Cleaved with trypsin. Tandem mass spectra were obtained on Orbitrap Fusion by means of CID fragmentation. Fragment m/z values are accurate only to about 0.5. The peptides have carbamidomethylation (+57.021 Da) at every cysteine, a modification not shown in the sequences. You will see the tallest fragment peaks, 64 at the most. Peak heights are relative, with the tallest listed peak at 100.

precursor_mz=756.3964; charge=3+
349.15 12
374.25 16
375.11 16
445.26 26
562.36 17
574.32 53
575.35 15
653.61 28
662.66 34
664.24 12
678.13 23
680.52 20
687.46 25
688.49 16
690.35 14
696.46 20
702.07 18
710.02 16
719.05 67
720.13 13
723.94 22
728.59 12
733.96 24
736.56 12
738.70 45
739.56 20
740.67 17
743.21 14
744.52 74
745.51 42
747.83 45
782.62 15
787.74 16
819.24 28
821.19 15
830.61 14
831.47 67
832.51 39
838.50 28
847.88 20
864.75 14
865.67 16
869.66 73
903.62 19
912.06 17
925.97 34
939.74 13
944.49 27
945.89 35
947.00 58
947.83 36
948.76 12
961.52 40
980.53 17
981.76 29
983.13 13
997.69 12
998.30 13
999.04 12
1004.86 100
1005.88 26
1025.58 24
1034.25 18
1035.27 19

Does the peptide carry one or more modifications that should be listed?
No, there is none to report.

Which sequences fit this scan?
SIFDSKAFQNGQLSGLEAAQR (firm)

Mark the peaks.
374.25 y3 | 445.26 y4 | 574.32 y5 | 575.35 y5 M+1 | 662.66 b12++ | 687.46 y6 | 710.02 b13-H2O++ | 719.05 b13++ | 744.52 y7 | 745.51 y7 M+1 | 831.47 y8 | 832.51 y8 M+1 | 912.06 b17++ | 944.49 y9 | 983.13 b19++ | 1034.25 y19++

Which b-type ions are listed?
b12, b13, b17 and b19.

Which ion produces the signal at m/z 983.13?
The annotation at m/z 983.13 is b19++, which stands for the first 19 residues (SIFDSKAFQNGQLSGLEAA), charge 2+.

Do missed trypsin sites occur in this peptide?
1 skipped, after K6.